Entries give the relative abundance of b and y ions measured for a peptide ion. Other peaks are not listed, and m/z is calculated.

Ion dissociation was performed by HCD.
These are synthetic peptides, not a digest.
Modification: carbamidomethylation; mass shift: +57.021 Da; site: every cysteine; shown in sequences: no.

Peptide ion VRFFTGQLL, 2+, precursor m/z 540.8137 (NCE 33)
132.102 [13] = y1
245.186 [18] = y2
256.177 [3] = b2
326.184 [2] = b5 2+
354.695 [3] = b6 2+
403.245 [1] = b3
418.724 [2] = b7 2+
475.266 [2] = b8 2+
550.314 [8] = b4
651.361 [16] = b5
708.383 [19] = b6
836.441 [100] = b7
949.525 [12] = b8

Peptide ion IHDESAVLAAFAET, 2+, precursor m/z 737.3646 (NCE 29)
120.066 [7] = y1
249.108 [15] = y2
251.150 [12] = b2
320.145 [7] = y3
366.177 [4] = b3
376.682 [4] = b7 2+
433.224 [43] = b8 2+
467.214 [7] = y4
468.743 [100] = b9 2+
495.220 [3] = b4
504.261 [68] = b10 2+
538.251 [3] = y5
577.796 [14] = b11 2+
582.252 [3] = b5
609.288 [1] = y6
613.314 [4] = b12 2+
653.289 [15] = b6
722.372 [1] = y7
752.357 [39] = b7
865.441 [25] = b8
936.479 [33] = b9
979.509 [2] = y10
1007.516 [59] = b10
1154.584 [12] = b11
1225.621 [9] = b12

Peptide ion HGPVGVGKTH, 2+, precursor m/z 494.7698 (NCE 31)
156.077 [100] = y1
195.088 [64] = b2
257.124 [23] = y2
391.209 [6] = b4
397.730 [4] = y8 2+
417.235 [4] = b9 2+
426.240 [17] = y9 2+
442.241 [9] = y4
448.230 [4] = b5
541.309 [4] = y5
547.299 [11] = b6
598.331 [15] = y6
604.320 [4] = b7
697.399 [6] = y7
732.415 [15] = b8
794.452 [36] = y8
833.463 [11] = b9
851.473 [32] = y9

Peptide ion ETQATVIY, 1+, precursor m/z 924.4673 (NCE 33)
231.098 [29] = b2
295.165 [37] = y2
359.156 [100] = b3
430.193 [69] = b4
531.241 [69] = b5
630.309 [40] = b6
743.393 [9] = b7

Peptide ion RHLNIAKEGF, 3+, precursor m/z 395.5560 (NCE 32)
147.587 [16] = b2 2+
166.086 [44] = y1
204.129 [6] = b3 2+
223.108 [9] = y2
261.151 [35] = b4 2+
294.167 [100] = b2
317.693 [3] = b5 2+
352.150 [5] = y3
407.251 [27] = b3
480.245 [24] = y4
481.780 [3] = b8 2+
510.291 [3] = b9 2+
521.294 [53] = b4
551.282 [34] = y5
634.378 [3] = b5
664.366 [6] = y6
705.415 [13] = b6
778.409 [2] = y7

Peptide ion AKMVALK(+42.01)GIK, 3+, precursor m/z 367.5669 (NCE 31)
147.113 [49] = y1
200.139 [27] = b2
244.166 [5] = y4 2+
260.197 [13] = y2
300.708 [4] = y5 2+
317.218 [68] = y3
331.180 [19] = b3
430.248 [29] = b4
487.324 [100] = y4
501.285 [22] = b5
600.408 [36] = y5
614.369 [9] = b6
671.445 [15] = y6
770.513 [3] = y7
901.554 [1] = y8

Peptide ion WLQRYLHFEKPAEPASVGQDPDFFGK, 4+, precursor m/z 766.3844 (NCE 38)
147.113 [19] = y1
204.134 [33] = y2
300.171 [4] = b2
351.203 [40] = y3
355.679 [6] = y6 2+
498.271 [34] = y4
499.272 [36] = b7 2+
500.270 [4] = b11 3+
572.806 [9] = b8 2+
584.330 [13] = b4
599.314 [5] = b14 3+
613.298 [12] = y5
637.327 [24] = b9 2+
652.004 [2] = b16 3+
701.375 [9] = b10 2+
710.351 [100] = y6
747.394 [14] = b5
749.901 [4] = b11 2+
785.420 [7] = b12 2+
825.378 [17] = y7
849.941 [13] = b13 2+
860.478 [33] = b6
933.986 [3] = b15 2+
959.484 [3] = y25 3+
977.502 [3] = b16 2+
997.537 [29] = b7
1010.458 [24] = y9
1109.526 [4] = y10
1144.605 [13] = b8
1196.558 [3] = y11
1273.648 [25] = b9
1401.743 [10] = b10

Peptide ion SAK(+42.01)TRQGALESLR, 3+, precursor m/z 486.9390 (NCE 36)
159.076 [12] = b2
175.119 [18] = y1
288.203 [4] = y2
329.182 [8] = b3
375.235 [21] = y3
386.209 [2] = b7 2+
504.278 [25] = y4
515.294 [10] = y9 2+
565.817 [64] = y10 2+
586.331 [3] = b5
617.362 [20] = y5
642.849 [5] = b12 2+
650.870 [100] = y11 2+
686.389 [25] = y12 2+
688.399 [5] = y6
745.420 [13] = y7
771.411 [4] = b7
842.448 [6] = b8
873.479 [10] = y8